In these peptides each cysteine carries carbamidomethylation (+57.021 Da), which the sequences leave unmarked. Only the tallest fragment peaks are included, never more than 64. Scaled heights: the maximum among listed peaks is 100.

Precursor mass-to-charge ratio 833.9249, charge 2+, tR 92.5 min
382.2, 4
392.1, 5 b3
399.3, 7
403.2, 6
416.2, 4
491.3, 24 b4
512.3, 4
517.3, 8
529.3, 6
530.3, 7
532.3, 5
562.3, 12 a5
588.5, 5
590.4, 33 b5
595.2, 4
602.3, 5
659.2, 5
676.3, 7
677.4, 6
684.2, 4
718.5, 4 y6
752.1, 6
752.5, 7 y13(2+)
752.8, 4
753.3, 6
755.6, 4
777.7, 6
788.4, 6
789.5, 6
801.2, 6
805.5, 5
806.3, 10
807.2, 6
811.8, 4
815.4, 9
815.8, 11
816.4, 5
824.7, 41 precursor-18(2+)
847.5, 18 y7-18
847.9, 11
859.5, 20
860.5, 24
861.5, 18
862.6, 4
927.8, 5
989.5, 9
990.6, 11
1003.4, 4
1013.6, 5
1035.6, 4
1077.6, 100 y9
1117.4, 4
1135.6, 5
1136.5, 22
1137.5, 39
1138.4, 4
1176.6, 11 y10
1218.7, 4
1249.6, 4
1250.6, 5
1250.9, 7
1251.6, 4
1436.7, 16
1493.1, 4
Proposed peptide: YVEVVPDM(+15.99)PLAYVR (prob. 0.90)
Modifications: oxidation on M8 | Mass error: -5.0 ppm | Bond coverage: 5 of 13 | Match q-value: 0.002 | Organism: Prymnesium parvum | Measured neutral mass: 1665.835 Da

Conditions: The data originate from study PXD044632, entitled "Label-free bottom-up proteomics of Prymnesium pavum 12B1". The sample under study is from Prymnesium parvum. Experimental condition: strain: 12B1; material: lyophilized cell pellet; extract: tryptic peptides (urea/SDS lysate). Enzyme: trypsin. Spectra were acquired by CID fragmentation; the instrument was Orbitrap Fusion. Low-resolution MS/MS; allow 0.5 m/z on fragment masses.